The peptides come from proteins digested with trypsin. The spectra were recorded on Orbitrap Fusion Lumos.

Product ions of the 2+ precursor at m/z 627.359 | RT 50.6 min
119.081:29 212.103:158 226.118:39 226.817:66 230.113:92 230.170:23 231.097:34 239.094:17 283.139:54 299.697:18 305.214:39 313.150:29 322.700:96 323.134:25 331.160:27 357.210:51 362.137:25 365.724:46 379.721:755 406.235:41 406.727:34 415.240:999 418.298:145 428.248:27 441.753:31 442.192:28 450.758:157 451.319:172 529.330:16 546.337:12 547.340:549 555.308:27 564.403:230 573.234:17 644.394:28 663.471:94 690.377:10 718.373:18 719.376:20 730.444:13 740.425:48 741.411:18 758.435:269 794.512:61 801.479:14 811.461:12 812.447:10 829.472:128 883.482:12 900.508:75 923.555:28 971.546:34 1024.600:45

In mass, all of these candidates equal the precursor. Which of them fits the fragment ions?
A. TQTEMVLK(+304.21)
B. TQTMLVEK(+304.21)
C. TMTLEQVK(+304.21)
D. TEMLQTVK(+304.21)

Answer: A
Matches (b and y ions) = 8 for A, 5 for B, 1 for C and 3 for D.

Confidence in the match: 99%
Annotated peaks: 451.319 = y1, 564.403 = y2, 663.471 = y3, 794.512 = y4, 923.555 = y5, 1024.600 = y6, 230.113 = b2, 331.160 = b3, 212.103 = b2-18, 313.150 = b3-18, 442.192 = b4-18, 573.234 = b5-18, 305.214 = intact tag